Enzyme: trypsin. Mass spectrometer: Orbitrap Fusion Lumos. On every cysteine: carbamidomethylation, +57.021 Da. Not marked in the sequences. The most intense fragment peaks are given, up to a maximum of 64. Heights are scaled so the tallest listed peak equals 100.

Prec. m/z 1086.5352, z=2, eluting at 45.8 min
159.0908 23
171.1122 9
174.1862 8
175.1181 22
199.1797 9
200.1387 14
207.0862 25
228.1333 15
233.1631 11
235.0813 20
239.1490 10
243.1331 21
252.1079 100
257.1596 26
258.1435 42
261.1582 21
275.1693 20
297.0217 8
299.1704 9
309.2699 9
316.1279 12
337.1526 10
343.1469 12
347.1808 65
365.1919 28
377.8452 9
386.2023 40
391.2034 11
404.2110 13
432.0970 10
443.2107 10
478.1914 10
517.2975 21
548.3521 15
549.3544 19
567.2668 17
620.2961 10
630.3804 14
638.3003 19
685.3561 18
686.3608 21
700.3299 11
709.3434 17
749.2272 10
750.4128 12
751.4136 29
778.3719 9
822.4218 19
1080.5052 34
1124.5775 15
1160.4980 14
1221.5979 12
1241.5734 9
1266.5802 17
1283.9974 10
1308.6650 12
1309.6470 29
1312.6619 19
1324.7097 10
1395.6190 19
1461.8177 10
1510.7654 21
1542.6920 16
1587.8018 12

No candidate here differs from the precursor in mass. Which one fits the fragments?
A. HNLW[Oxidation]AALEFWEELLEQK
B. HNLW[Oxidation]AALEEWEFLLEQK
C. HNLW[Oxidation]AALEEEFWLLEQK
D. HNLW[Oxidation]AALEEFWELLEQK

Candidate B. Matched b and y ions by option: 12 for A, 15 for B, 13 for C and 13 for D.

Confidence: probable
Assigned peaks:
immonium W	159.0908
int(NL-CO)	200.1387
int(NL)	228.1333
int(FL-CO)	233.1631
b2-NH3	235.0813
int(LE)	243.1331
b2	252.1079
y2-H2O	257.1596
y2-NH3	258.1435
int(FL)	261.1582
y2	275.1693
int(EW)	316.1279
b3-H2O	347.1808
b3	365.1919
y3-H2O	386.2023
y3	404.2110
int(ALEE)	443.2107
y4	517.2975
b4	567.2668
b5-H2O	620.2961
y5	630.3804
b5	638.3003
b6	709.3434
b7	822.4218
b9	1080.5052
y9	1221.5979
b10	1266.5802
b11	1395.6190
b12	1542.6920
y13-H2O	1587.8018